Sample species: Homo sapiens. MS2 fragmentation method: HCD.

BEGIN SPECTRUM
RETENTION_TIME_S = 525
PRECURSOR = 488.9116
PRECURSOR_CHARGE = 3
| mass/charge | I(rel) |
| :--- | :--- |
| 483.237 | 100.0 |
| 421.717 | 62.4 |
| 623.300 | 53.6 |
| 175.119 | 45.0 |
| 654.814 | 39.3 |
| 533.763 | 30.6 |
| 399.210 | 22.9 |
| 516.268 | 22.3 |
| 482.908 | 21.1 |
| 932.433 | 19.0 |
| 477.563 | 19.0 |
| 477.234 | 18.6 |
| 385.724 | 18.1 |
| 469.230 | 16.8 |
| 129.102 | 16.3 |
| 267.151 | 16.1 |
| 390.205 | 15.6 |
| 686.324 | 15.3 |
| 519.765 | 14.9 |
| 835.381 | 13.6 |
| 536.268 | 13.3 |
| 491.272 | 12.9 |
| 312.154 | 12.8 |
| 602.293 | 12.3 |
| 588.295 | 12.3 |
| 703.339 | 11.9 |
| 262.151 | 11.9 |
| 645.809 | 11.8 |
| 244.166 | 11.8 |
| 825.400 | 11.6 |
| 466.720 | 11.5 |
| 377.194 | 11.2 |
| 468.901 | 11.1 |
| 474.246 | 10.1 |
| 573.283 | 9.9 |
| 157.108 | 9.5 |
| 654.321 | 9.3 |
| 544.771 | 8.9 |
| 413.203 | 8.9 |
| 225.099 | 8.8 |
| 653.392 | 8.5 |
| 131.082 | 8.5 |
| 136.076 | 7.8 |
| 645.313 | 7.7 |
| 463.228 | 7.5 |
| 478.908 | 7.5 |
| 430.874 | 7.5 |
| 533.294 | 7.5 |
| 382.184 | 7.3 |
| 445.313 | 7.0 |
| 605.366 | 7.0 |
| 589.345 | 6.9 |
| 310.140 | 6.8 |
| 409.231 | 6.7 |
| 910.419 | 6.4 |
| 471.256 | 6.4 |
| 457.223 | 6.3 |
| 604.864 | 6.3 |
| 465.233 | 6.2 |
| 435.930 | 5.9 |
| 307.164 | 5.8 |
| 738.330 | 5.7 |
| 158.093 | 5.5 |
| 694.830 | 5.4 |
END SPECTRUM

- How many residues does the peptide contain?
  12 amino acid residues.

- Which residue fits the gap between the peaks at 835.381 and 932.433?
  gap=97.052; residue=proline (P); residue mass=97.053

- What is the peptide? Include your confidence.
  RYGRPPDSHHSR
Conf.: 0.99

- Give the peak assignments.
  136.076 Y immonium, 157.108 y1-H2O, 158.093 y1-NH3, 175.119 y1, 225.099 int. SH, 262.151 y2, 267.151 b4 2+, 307.164 b5-NH3 2+, 310.140 int. PPD, 312.154 y5 2+, 377.194 b3, 382.184 y3-NH3, 399.210 y3, 413.203 b7-NH3 2+, 421.717 b7 2+, 465.233 b8 2+, 466.720 y8 2+, 474.246 int. YGRP, 482.908 p-H2O 3+, 483.237 p-NH3 3+, 516.268 b4-NH3, 533.294 b4, 533.763 b9 2+, 536.268 y4, 544.771 y9 2+, 573.283 y10 2+, 602.293 b10 2+, 623.300 y5, 645.809 b11 2+, 654.814 y11 2+, 738.330 y6, 825.400 b7-NH3, 835.381 y7, 932.433 y8

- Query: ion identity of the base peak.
  m/z 483.237 is assigned as p-NH3 3+, that is, the whole peptide after loss of ammonia.

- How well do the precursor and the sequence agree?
  Expected m/z 488.9116; deviation 0.0 ppm.

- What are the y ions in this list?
  y1, y2, y3, y4, y5, y6, y7, y8, y9, y10 and y11.